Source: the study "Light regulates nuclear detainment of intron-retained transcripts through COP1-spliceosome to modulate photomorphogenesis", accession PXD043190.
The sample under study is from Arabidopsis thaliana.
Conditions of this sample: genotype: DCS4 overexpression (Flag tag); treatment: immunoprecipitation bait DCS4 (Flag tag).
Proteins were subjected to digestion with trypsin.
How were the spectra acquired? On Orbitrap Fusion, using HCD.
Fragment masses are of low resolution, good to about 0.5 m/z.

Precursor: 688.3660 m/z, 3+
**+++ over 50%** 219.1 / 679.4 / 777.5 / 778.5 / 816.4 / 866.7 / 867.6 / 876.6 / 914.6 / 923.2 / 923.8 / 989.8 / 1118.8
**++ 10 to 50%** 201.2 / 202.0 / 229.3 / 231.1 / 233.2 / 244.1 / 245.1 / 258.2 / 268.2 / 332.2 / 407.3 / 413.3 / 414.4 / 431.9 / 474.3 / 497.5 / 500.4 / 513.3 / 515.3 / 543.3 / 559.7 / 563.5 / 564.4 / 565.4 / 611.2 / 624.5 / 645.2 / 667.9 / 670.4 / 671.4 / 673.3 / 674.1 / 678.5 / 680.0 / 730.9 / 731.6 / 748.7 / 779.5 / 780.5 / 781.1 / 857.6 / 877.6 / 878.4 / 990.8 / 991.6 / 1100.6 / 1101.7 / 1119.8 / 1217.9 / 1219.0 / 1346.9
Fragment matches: 407.3 = y3, 563.5 = y4, 678.5 = y5, 777.5 = y6, 876.6 = y7, 989.8 = y8, 1118.8 = y9, 1217.9 = y10, 645.2 = y11(2+), 673.3 = y12(2+), 730.9 = y13(2+), 780.5 = y14(2+), 816.4 = y15(2+), 866.7 = y16(2+), 923.2 = y17(2+), 219.1 = b2, 332.2 = b3, 857.6 = y16-H2O(2+), 201.2 = b2-H2O, 778.5 = y6 M+1, 990.8 = y8 M+1, 1119.8 = y9 M+1, 1219.0 = y10 M+1
Best match: AM[Oxidation]LTAVDGAVELVVDRPYK
Match confidence: 99%
Mods: oxidation on M2
Monoisotopic mass: 2062.0769 Da
Error: -0.3 ppm
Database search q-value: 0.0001
Observed mass: 2062.076 Da